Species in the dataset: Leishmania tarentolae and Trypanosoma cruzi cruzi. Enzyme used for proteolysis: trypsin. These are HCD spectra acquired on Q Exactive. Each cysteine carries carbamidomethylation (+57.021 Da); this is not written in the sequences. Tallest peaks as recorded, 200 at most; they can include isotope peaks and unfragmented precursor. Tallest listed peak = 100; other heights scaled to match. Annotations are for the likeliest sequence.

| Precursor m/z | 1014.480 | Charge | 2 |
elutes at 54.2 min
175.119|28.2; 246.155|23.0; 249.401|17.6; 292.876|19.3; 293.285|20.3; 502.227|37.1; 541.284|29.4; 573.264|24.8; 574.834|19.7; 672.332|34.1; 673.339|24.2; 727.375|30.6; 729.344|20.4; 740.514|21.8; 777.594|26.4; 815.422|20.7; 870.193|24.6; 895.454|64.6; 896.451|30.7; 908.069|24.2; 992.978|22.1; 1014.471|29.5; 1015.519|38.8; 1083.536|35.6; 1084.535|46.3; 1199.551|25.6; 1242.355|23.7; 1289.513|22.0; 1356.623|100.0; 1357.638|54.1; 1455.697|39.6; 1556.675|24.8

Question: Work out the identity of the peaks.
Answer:
175.119  y1 +R
246.155  y2 +A
541.284  y5 +SHA
895.454  y8 +PAW
1083.536  y10 +ST
1356.623  y13 +GTD
1455.697  y14 +V
502.227  b6
573.264  b7 +A
672.332  b8 +V
729.344  b9 +G
673.339  b8+i
896.451  y8+i
1084.535  y10+i

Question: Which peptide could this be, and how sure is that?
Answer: SGKGGDAVGTDSTPAWSHAAR, probability 0.99

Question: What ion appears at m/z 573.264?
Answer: The identity of the m/z 573.264 peak is b7: the first 7 residues (SGKGGDA), charge 1+.